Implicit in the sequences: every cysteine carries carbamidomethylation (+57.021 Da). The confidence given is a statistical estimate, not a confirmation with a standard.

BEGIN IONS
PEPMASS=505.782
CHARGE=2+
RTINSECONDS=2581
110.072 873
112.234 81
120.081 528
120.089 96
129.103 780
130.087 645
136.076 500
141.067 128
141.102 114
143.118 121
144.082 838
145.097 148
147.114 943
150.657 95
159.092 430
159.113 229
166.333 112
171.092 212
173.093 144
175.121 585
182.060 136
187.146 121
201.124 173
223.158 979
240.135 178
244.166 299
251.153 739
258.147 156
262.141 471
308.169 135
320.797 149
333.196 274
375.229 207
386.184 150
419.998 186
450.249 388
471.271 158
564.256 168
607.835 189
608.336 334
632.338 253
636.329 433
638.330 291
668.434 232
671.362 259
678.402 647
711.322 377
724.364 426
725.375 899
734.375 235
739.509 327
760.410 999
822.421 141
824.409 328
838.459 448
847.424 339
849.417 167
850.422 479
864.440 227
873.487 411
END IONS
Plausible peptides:
1. HLGAAWIDK (confidence 90%)
Mods: none
Monoisotopic mass: 1009.5345 Da
Matched intensity: 45%
Bond coverage: 8 of 8
From protein: Integrator complex subunit 11 (INTS11, Q5TA45)
Protein positions: 186-194
Residues whose order the peaks leave open: none
Fragment matches:
y1	147.114
y2	262.141
y3	375.229
y5	632.338
y7	760.410
y8	873.487
b2	251.153
b3	308.169
b5	450.249
b6	636.329
b8	864.440
y1-H2O	129.103
y1-NH3	130.087
a2	223.158
a6	608.336
int. GAAW	386.184
imm(H)	110.072
imm(W)	159.092

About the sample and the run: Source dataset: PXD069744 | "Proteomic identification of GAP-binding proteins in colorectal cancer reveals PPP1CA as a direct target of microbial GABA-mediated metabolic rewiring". The sample derives from Homo sapiens. The sample: strain: RKO; material: cell lysate; health: colorectal cancer; treatment: glyceraldehyde 3-phosphate. The peptides result from digestion with trypsin. How were the spectra acquired? On Orbitrap Fusion Lumos, using HCD.